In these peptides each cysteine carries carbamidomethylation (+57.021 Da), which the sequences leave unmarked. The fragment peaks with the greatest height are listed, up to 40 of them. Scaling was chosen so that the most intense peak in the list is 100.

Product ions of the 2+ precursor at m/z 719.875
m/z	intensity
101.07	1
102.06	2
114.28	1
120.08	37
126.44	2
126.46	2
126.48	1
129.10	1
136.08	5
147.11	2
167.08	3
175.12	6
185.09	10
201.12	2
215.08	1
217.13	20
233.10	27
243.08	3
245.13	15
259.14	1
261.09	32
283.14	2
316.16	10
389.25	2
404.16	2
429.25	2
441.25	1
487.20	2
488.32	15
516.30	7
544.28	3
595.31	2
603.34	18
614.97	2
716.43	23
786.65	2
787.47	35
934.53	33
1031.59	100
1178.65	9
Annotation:
- 175.12: y1 +R
- 389.25: y3 +IT
- 488.32: y4 +V
- 603.34: y5 +D
- 716.43: y6 +I
- 787.47: y7 +A
- 934.53: y8 +F
- 1031.59: y9 +P
- 516.30: y9²⁺
- 1178.65: y10 +F
- 261.09: b2 +EM
- 259.14: y2-NH3
- 243.08: b2-H2O
- 487.20: b4-H2O
- 102.06: a1
- 233.10: a2
- 217.13: FP-CO internal
- 245.13: FP internal
- 316.16: PFA internal
- 429.25: PFAI internal
- 544.28: PFAID internal
- 120.08: imm. F
Putative peptide: EMFPFAIDVITR
Chance of being right: 99%
Modified residues: none; Cleavages seen: 9 of 11; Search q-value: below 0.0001; From protein: FAD-binding domain-containing protein (SMACR_07205, A0A8S8ZFW2); Precursor neutral mass: 1437.735 Da; Residues whose order the peaks leave open: E1-M2, I10-T11

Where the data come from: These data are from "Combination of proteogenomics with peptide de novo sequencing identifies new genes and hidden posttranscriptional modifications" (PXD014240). The sample comes from Sordaria macrospora. The digesting enzyme was trypsin.